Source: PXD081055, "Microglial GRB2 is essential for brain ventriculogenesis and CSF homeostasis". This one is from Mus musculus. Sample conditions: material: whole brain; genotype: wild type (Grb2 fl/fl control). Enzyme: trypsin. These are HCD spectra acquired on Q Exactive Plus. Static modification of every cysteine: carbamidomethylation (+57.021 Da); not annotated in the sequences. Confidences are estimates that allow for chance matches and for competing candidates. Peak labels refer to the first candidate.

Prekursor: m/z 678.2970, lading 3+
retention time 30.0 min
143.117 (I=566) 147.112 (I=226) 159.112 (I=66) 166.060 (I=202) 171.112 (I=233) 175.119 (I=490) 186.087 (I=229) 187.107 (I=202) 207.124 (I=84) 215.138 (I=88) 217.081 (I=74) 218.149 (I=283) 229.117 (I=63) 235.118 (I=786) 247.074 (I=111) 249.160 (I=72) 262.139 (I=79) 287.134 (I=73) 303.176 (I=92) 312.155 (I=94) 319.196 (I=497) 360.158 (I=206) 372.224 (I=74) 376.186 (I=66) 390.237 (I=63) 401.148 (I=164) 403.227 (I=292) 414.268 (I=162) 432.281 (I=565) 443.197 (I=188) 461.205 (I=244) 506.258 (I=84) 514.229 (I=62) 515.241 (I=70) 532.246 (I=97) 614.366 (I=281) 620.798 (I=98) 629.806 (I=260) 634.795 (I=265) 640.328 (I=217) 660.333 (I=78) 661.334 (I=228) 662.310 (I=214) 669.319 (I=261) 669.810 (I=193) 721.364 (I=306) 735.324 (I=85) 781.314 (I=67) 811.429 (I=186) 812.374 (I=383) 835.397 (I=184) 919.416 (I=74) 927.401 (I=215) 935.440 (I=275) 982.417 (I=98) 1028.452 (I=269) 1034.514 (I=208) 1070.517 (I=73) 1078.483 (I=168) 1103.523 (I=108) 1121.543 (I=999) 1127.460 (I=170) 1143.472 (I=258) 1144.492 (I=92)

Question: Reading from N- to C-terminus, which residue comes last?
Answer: Lysine, written K.

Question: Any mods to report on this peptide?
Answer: Yes. Mods: oxidation on M5.

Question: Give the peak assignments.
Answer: [(147.11, "y1 +K"), (262.14, "y2 +D"), (390.24, "y3 +K"), (640.33, "y5 +SY"), (812.37, "y7 +GD"), (927.40, "y8 +D"), (1028.45, "y9 +T"), (1143.47, "y10 +D"), (171.11, "b2 +GL"), (372.22, "y3-H2O"), (187.11, "y3-NH3 2+"), (312.16, "y5-NH3 2+"), (143.12, "a2"), (287.13, "TNA internal")]

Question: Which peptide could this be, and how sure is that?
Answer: GLGQM[+15.9949]TTNADTDGDSYKDK (99%)

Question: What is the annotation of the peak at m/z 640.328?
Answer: The ion observed at m/z 640.328 is y5. It represents the last 5 residues (SYKDK), charge 1+.